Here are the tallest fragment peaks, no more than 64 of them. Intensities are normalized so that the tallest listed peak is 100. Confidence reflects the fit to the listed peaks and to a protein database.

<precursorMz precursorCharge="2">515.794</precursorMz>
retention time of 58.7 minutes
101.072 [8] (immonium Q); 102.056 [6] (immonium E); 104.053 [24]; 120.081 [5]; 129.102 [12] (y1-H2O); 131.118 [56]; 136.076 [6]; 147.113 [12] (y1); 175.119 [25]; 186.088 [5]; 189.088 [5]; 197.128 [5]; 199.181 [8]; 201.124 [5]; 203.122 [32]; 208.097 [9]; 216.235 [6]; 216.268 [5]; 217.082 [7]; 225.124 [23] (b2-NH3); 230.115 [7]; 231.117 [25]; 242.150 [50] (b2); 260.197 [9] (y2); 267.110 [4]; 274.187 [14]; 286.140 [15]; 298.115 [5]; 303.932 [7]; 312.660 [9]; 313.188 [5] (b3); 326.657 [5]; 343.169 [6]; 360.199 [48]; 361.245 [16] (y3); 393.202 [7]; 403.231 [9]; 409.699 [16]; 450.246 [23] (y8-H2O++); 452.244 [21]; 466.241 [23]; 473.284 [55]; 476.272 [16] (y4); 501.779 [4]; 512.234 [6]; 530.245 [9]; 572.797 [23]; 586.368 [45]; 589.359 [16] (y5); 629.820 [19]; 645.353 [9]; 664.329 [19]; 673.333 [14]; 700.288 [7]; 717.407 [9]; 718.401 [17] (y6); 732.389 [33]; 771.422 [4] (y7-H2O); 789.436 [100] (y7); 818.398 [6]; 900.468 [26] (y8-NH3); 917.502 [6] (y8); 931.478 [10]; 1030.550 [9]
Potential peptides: {"LQAEIDTLK": "near certain"}
Modified residues: none
Molecular formula: C45H79N11O16
Theoretical neutral mass: 1029.5706 Da
Intensity explained: 33%
Backbone bonds with an ion: 8 of 8
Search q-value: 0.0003
Taxon: Mus musculus
Order taken from the database: none
Another precursor seems to contribute: GATLSHHNIVNNSMLIGQR, 4+, precursor 516.27. Ions: 175.12 = y1 | 230.12 = b3 | 360.20 = y3 | 473.28 = y4 | 586.37 = y5 | 717.41 = y6 | 818.40 = b8 | 931.48 = b9 | 1030.55 = b10

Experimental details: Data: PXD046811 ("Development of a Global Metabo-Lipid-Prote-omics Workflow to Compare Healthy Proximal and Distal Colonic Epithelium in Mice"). Taxonomy: Mus musculus. Experimental condition: genotype: wild type; health: healthy. The proteins underwent trypsin digestion. Acquisition details: instrument Q Exactive HF-X, fragmentation HCD.